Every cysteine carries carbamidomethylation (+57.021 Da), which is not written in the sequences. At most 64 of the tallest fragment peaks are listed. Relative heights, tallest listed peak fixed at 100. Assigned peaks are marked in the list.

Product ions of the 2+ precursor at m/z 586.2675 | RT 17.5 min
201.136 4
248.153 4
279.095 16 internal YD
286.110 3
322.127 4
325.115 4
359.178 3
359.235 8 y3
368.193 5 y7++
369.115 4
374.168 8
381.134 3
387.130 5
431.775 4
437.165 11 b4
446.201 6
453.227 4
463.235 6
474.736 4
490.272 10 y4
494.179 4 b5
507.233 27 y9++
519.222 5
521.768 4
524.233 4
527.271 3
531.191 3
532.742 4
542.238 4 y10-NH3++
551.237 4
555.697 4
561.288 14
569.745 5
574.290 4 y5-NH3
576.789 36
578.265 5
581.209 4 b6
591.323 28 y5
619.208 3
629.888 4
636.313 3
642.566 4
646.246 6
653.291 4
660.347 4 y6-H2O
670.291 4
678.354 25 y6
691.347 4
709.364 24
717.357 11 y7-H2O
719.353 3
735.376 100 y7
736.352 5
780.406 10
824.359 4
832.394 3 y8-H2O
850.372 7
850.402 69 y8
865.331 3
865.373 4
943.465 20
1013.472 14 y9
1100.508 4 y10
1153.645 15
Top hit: ASYDGSTMIAR
Probability: 99%
Calculated monoisotopic mass: 1170.5339 Da; Mass error: -11.5 ppm; Matched intensity: 55%; Neutral mass: 1170.520 Da

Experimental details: Proteolysis was carried out with trypsin.